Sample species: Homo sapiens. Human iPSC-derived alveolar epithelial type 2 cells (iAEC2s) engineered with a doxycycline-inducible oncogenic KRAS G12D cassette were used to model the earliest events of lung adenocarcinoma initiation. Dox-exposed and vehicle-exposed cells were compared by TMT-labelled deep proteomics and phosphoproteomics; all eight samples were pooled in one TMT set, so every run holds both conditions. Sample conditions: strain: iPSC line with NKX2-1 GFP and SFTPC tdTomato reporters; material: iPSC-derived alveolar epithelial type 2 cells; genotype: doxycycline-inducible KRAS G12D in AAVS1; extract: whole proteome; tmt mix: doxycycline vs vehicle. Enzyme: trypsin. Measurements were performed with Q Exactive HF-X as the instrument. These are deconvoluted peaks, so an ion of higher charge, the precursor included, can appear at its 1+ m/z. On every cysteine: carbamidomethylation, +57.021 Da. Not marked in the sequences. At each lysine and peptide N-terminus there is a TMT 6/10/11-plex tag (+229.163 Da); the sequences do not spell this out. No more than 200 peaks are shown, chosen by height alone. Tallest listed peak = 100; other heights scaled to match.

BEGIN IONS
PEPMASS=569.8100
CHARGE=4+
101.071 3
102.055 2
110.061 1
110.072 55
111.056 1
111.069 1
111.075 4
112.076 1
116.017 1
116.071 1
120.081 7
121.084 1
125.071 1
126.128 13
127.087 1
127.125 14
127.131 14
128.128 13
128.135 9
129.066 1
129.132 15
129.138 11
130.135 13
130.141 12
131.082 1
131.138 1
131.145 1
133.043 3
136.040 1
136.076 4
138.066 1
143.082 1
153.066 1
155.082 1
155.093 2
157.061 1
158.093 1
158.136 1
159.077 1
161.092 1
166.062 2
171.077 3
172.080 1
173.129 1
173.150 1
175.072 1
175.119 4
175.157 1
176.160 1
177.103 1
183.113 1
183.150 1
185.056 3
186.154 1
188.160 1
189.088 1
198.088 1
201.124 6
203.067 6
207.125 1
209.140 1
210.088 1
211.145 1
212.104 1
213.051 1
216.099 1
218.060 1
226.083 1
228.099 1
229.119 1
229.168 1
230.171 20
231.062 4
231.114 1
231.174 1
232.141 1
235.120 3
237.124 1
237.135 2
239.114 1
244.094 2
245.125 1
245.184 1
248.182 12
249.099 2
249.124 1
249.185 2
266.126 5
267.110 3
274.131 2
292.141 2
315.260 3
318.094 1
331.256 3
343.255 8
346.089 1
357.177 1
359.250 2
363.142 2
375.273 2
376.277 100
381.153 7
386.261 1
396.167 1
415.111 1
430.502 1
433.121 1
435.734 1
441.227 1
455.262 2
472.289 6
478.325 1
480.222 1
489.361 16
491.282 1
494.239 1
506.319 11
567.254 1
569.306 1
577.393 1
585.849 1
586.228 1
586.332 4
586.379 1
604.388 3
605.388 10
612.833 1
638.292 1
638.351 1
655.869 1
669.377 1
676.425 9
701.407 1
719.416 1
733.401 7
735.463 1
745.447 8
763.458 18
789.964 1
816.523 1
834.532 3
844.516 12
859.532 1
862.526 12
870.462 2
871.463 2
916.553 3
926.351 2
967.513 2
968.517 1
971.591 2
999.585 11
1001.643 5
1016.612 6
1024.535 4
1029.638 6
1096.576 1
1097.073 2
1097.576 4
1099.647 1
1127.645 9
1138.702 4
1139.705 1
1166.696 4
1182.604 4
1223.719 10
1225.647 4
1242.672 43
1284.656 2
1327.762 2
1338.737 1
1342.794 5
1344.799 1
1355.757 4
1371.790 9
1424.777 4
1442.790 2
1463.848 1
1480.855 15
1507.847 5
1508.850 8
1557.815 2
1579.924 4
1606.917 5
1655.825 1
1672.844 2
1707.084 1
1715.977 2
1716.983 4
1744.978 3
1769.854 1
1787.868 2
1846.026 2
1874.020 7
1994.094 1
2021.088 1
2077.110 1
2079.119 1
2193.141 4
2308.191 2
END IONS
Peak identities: y1 = 376.277 | y2 = 489.361 | y2 2+ = 245.184 | y3 = 604.388 | y4 = 719.416 | b1 = 343.255 | b2 = 506.319 | b3 = 605.388 | b4 = 676.425 | b5 = 763.458 | b6 = 862.526 | b7 = 999.585 | b8 = 1127.645 | b9 = 1242.672 | b10 = 1355.757 | b11 = 1442.790 | b12 = 1557.815 | b13 = 1672.844 | b14 = 1787.868 | y1-NH3 = 359.250 | y3-H2O = 586.379 | y4-H2O = 701.407 | b5-H2O = 745.447 | b6-H2O = 844.516 | b9-NH3 = 1225.647 | b9-H2O 2+ = 612.833 | b10-NH3 = 1338.737 | b10-H2O 2+ = 669.377 | b11-H2O = 1424.777 | b13-NH3 = 1655.825 | b14-H2O = 1769.854 | a1 = 315.260 | a2 = 478.325 | a3 = 577.393 | a5 = 735.463 | a6 = 834.532 | a7 = 971.591 | a8 = 1099.647 | a10 = 1327.762 | int(AS-CO) = 131.082 | int(AS) = 159.077 | int(LS-CO) = 173.129 | int(SD-CO) = 175.072 | int(LS-H2O) = 183.113 | int(SD-H2O) = 185.056 | int(LS) = 201.124 | int(SD) = 203.067 | int(VH-CO) = 209.140 | int(QD-CO) = 216.099 | int(DL) = 229.119 | int(DD) = 231.062 | int(VH) = 237.135 | int(QD) = 244.094 | int(HQ) = 266.126 | int(SDD) = 318.094 | int(DDD) = 346.089 | int(QDL) = 357.177 | int(HQD) = 381.153 | int(SDDD) = 433.121 | int(VHQD) = 480.222 | int(HQDL) = 494.239 | immonium Q = 101.071 | immonium H = 110.072 | immonium Y = 136.076 | tag ion = 230.171 | tag reporter = 126.128 | tag reporter = 127.125 | tag reporter = 127.131 | tag reporter = 128.128 | tag reporter = 128.135 | tag reporter = 129.132 | tag reporter = 129.138 | tag reporter = 130.135 | tag reporter = 130.141 | tag reporter = 131.138 | tag reporter = 131.145 | immonium H 13C = 111.075 | tag ion 13C = 231.174
Proposed peptides: {"IYVASVHQDLSDDDIK": "99%"}
Mods: only the fixed ones
Molecular formula: C95[13C]8H164N22[15N]2O33
Calculated monoisotopic mass: 2275.2102 Da
Error: +0.3 ppm
Matched intensity: 68%
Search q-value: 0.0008
Residues the ladder does not order: none